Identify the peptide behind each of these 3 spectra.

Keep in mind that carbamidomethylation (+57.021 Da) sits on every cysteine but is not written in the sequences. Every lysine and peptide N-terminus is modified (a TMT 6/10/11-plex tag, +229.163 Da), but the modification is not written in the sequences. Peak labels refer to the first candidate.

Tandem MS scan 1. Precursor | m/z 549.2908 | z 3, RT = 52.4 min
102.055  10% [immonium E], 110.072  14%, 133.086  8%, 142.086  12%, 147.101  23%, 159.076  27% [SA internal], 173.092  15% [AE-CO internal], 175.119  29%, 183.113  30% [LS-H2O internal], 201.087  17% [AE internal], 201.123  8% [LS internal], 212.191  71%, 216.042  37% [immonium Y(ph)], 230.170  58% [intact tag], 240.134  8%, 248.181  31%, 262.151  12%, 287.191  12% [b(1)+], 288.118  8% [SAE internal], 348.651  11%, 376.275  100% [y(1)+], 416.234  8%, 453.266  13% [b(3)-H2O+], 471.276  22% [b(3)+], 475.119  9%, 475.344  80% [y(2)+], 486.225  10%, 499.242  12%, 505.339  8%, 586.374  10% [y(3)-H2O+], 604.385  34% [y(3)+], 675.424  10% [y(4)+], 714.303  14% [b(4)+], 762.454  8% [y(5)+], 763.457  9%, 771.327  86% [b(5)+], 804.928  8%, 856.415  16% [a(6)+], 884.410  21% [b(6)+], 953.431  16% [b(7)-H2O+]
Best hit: GPSY(+79.97)GLSAEVK
Match confidence: 99%
Bonds covered: 9 of 10 | Stretches of unproven order: P2-S3

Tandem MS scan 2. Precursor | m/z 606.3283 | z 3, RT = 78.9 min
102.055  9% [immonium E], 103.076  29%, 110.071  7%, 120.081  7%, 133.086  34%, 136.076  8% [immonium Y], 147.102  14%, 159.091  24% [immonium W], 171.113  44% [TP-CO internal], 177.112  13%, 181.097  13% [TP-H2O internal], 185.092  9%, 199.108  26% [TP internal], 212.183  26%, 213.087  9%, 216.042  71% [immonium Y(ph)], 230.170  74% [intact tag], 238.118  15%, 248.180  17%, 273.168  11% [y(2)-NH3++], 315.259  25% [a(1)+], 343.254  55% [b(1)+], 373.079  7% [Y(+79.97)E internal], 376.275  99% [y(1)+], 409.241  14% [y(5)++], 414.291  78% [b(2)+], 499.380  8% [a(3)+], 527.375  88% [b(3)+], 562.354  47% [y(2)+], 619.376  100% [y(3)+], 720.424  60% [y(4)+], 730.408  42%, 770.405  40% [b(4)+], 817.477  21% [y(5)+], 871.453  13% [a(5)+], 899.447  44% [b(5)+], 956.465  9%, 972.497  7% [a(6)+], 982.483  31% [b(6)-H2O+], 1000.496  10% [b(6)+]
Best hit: IALY(+79.97)ETPTGWK
Match confidence: 99%
Bonds covered: 10 of 10 | Stretches of unproven order: none

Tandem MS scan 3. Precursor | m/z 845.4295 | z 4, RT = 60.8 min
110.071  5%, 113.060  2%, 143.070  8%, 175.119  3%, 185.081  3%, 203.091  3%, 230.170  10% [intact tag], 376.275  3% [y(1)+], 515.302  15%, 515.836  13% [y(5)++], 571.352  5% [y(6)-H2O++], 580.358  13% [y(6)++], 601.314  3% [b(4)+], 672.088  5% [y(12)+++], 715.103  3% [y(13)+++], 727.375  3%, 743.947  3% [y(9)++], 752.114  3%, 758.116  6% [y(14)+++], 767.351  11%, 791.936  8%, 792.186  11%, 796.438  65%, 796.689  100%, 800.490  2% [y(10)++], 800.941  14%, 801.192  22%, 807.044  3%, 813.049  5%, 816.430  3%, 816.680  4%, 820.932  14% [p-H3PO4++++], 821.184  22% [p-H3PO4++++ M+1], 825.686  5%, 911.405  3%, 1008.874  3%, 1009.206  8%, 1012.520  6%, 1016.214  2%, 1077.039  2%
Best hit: GNAEGS(+79.97)S(+79.97)DEEGKLVIDEPAKEK
Match confidence: 90%
Bonds covered: 9 of 21 | Stretches of unproven order: G1-E4, G5-D8, G11-K12, V14-D16, P18-E21

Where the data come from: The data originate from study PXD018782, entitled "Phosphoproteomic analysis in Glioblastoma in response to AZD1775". The sample was taken from Homo sapiens. Experimental condition: strain: patient-derived xenograft line GBM84; material: glioblastoma xenograft tumour tissue; health: glioblastoma; method: TMT10plex labelling. Protein cleavage by trypsin. The experiment used HCD for fragmentation.